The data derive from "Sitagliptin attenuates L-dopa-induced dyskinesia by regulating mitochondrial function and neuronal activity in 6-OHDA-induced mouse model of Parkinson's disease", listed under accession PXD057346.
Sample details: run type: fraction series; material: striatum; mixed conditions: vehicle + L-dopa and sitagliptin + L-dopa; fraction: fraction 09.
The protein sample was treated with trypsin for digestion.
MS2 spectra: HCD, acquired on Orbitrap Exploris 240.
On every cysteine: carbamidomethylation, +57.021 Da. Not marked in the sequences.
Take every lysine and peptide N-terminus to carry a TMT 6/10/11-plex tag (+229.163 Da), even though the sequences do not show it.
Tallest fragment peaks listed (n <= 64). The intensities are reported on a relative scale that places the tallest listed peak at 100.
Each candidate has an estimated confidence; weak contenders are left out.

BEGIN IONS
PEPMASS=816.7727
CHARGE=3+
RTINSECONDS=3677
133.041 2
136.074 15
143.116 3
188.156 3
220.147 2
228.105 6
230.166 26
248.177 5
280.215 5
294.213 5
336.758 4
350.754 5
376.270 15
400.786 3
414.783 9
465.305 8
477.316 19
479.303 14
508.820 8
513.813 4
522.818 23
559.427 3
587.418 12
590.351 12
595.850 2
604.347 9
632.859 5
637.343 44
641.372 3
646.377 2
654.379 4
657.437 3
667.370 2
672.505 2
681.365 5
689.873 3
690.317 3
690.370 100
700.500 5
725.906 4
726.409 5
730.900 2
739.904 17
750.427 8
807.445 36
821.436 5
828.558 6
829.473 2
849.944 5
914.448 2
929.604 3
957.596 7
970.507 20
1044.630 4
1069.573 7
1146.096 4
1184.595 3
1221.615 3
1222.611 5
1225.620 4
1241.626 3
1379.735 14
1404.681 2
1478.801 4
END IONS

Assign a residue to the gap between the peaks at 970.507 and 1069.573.
Difference 99.066, in line with valine (V) (residue mass 99.068).

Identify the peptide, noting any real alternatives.
KIQESYGDVYGICTK, 0.99

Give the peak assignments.
C(cam) immonium 133.041
Y immonium 136.074
cleaved tag 230.166
b1++ 294.213
b2++ 350.754
y1+ 376.270
b3++ 414.783
y2+ 477.316
b4++ 479.303
b5-H2O++ 513.813
b5++ 522.818
a1+ 559.427
b1+ 587.418
b6++ 604.347
b7++ 632.859
y3+ 637.343
a2+ 672.505
b8-H2O++ 681.365
b8++ 690.370
b2+ 700.500
b9-H2O++ 730.900
b9++ 739.904
y4+ 750.427
y5+ 807.445
b10++ 821.436
b3+ 828.558
b11++ 849.944
a4+ 929.604
b4+ 957.596
y6+ 970.507
b5+ 1044.630
y7+ 1069.573
y8+ 1184.595
y9+ 1241.626
b8+ 1379.735
y10+ 1404.681
b9+ 1478.801

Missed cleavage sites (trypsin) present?
1 (after K1).

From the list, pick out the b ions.
b1, b2, b3, b4, b5, b6, b7, b8, b9, b10 and b11.

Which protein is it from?
Plasma membrane calcium-transporting ATPase 1 (Atp2b1, G5E829), residues 48 to 62.